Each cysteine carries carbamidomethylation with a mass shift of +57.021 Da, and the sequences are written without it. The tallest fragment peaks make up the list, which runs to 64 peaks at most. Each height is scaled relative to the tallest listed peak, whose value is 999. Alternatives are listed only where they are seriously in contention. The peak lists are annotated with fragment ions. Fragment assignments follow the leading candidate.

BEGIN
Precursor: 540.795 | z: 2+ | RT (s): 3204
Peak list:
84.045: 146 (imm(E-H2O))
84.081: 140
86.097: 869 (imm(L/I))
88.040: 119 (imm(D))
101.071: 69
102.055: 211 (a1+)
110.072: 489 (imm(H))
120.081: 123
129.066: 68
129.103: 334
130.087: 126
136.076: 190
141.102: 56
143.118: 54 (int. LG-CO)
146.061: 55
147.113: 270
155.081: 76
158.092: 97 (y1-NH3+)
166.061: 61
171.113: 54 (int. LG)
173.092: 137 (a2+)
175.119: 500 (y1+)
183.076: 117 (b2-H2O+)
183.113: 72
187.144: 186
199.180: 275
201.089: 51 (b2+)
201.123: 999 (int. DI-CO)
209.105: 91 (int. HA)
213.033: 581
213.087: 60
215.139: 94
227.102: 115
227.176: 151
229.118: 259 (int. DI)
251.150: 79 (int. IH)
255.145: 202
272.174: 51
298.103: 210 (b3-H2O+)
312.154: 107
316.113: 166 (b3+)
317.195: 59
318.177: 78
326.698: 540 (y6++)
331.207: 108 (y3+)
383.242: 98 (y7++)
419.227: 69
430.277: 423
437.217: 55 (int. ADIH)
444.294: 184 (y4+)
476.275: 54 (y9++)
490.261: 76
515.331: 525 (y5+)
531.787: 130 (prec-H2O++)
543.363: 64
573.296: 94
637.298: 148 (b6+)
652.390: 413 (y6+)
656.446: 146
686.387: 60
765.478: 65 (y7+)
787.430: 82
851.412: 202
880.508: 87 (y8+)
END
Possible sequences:
1. EADIHALGVR - high, 99%
Mods: none
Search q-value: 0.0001
Source protein: Myosin-1 (myo-1, P02567)
Residues: 1091-1100
Organism: Caenorhabditis elegans
Precursor neutral mass: 1079.575 Da

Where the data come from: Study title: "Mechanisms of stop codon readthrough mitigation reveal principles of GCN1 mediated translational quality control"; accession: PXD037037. The study's record names Caenorhabditis elegans and Homo sapiens. The peptides come from proteins digested with trypsin. These are HCD spectra acquired on Q Exactive HF.